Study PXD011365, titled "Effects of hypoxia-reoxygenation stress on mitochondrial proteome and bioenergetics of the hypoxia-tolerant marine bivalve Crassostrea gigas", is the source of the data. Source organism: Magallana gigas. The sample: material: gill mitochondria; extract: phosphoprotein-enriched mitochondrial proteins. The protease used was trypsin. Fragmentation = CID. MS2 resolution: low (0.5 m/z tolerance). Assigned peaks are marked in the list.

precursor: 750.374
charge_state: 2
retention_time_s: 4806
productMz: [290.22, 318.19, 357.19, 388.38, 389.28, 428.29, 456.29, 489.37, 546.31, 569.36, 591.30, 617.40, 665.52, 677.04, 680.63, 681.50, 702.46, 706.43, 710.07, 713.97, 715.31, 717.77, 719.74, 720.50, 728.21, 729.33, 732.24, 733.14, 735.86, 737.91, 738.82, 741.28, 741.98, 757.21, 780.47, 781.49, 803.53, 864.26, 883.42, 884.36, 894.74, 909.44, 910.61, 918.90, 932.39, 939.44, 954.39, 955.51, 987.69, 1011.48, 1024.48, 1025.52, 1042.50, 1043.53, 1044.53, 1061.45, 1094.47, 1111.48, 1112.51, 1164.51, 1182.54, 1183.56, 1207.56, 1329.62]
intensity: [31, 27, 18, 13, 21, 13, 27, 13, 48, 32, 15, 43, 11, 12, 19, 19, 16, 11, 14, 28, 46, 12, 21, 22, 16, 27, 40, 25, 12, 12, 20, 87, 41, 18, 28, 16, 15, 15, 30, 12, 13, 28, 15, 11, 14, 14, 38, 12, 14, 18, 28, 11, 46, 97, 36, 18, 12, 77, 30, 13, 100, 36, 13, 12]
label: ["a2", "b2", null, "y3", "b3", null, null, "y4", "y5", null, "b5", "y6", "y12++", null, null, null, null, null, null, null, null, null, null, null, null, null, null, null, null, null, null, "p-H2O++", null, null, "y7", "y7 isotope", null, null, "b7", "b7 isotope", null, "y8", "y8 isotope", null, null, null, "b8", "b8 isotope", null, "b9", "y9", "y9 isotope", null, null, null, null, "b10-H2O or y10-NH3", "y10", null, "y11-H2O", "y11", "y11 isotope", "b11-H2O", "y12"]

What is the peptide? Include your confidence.
[Carbamidomethyl]-IFASDEYAGTLQK
Confidence: highly likely
Next best: none found

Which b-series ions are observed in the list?
b2, b3, b5, b7, b8 and b9.